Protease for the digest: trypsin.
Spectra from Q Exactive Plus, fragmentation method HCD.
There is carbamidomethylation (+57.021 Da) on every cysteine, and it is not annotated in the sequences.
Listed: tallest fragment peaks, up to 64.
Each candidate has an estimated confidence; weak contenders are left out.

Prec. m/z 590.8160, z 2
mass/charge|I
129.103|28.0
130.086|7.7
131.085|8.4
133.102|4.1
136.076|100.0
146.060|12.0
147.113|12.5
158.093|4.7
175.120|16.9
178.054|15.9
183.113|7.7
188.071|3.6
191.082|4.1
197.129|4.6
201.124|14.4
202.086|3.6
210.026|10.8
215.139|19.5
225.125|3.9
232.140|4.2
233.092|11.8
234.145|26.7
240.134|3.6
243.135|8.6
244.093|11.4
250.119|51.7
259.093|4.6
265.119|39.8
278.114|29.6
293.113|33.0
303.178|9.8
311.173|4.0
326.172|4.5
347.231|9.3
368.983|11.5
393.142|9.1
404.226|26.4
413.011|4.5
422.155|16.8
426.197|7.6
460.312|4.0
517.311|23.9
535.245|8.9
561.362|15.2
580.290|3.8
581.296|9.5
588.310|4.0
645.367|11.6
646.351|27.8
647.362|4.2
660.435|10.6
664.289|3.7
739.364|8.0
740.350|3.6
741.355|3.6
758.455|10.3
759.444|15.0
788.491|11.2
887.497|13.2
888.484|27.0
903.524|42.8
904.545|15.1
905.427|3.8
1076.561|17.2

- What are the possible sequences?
  #1 NYDQVTLISK (confidence 0.99)

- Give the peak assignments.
  129.10 (y1-H2O), 130.09 (y1-NH3), 136.08 (imm(Y)), 147.11 (y1), 234.15 (y2), 250.12 (a2), 278.11 (b2), 347.23 (y3), 393.14 (b3), 460.31 (y4), 561.36 (y5), 660.44 (y6), 788.49 (y7), 903.52 (y8)
Probably co-isolated: YEELQITAGR/2 at m/z 590.30, with 175.12 (y1), 232.14 (y2), 293.11 (b2), 303.18 (y3), 404.23 (y4), 422.16 (b3), 517.31 (y5), 535.25 (b4), 645.37 (y6), 758.46 (y7), 887.50 (y8)